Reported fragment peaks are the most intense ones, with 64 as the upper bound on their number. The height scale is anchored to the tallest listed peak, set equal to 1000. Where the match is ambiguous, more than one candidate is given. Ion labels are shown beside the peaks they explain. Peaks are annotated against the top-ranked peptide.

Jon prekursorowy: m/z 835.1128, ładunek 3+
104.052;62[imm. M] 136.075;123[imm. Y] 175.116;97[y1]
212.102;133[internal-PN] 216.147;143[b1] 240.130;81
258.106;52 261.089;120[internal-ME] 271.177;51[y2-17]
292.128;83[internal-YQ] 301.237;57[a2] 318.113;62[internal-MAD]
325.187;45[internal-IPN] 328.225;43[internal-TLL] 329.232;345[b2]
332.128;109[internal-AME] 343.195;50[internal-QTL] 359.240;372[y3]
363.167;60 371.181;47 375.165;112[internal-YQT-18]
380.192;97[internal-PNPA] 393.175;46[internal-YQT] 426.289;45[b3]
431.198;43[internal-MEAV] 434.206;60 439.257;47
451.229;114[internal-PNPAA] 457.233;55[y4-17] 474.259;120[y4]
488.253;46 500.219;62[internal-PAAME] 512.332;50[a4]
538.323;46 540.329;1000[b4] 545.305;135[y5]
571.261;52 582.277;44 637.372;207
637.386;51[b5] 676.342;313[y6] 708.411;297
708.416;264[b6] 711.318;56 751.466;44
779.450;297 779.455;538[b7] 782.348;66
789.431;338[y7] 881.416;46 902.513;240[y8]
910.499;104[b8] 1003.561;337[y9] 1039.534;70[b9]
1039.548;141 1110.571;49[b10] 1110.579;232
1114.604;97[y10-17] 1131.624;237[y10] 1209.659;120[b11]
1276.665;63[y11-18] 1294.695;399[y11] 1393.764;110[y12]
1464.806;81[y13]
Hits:
1. [iTRAQ4plex]-AIPNPAAMEAVYQTLLMADALR | high
Calculated mass: 2502.3096 Da; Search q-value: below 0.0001; Protein match: Phosphoketolase (DN052_07850, A0A2W1K3I8)

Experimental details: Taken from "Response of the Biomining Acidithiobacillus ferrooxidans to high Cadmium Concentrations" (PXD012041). This one is from Acidithiobacillus ferrooxidans ATCC 53993. Sample conditions: strain: ATCC 53993; material: cells; itraq mix: control (114), adapted to 100 mM CdSO4 (115), 60 min shock in 75 mM CdSO4 (116). For digestion, trypsin was used. Acquired on TripleTOF 5600.